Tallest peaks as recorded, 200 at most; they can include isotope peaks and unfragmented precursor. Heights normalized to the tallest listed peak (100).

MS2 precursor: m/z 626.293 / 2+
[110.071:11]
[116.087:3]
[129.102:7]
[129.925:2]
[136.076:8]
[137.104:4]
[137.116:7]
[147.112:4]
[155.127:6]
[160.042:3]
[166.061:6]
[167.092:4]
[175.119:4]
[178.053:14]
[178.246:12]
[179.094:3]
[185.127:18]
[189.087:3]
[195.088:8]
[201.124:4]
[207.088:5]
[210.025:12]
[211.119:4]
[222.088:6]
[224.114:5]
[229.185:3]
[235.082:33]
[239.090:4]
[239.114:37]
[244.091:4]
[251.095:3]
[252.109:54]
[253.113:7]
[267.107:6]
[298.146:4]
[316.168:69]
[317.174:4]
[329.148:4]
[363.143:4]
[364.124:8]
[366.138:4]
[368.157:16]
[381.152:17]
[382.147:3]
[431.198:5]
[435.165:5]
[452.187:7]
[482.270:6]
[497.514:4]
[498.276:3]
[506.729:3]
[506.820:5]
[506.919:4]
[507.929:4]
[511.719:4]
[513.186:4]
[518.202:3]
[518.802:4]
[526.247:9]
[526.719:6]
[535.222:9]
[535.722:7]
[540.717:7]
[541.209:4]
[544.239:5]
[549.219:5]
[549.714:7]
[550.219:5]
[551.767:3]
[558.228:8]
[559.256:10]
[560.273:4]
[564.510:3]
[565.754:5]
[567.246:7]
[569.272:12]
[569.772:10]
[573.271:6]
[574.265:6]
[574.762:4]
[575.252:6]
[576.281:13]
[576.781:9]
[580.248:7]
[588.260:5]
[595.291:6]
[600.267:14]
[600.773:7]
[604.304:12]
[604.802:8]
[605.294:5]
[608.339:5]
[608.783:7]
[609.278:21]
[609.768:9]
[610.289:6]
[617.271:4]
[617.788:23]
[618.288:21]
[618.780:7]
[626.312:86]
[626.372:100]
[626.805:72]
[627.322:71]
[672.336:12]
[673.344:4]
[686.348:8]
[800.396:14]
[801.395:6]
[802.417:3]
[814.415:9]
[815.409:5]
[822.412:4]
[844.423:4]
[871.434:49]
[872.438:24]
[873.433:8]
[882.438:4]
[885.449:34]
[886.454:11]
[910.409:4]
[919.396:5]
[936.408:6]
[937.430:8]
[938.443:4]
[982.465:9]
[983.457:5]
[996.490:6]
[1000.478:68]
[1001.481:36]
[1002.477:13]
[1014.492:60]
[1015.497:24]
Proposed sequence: NHEAQIQDMR(+10)
Assignment confidence: 99%
Molecular formula: C43[13C]6H80N14[15N]4O18S
Cleavages seen: 9 of 9
Protein's organism: Homo sapiens
Order not fixed by the main ion series: none
Ion assignments:
  110.071 imm(H)
  185.127 y1
  224.114 a2
  235.082 b2-17
  239.114 internal HE-28
  244.091 internal QD
  252.109 b2
  253.113 b2+i
  267.107 internal HE
  316.168 y2
  317.174 y2+i
  329.148 internal EAQ
  363.143 b3-18
  364.124 b3-17
  381.152 b3
  431.198 y3
  435.165 b4-17
  452.187 b4
  559.256 y4
  569.272 y9(2+)
  569.772 y9(2+)+i
  580.248 b5
  672.336 y5
  673.344 y5+i
  800.396 y6
  801.395 y6+i
  871.434 y7
  872.438 y7+i
  919.396 b8-17
  982.465 y8-18
  1000.478 y8
  1001.481 y8+i
  1002.477 y8+2i

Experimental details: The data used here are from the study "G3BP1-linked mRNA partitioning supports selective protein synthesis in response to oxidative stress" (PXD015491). The sample was obtained from Homo sapiens. Recorded for this sample: strain: PC-3; material: cells; extract: streptavidin pull-down of APEX-biotinylated proteins; silac mix: light empty-vector APEX control and heavy APEX-G3BP1. The proteins underwent trypsin digestion. For these measurements the instrument was Orbitrap Fusion Lumos and fragmentation was done by HCD.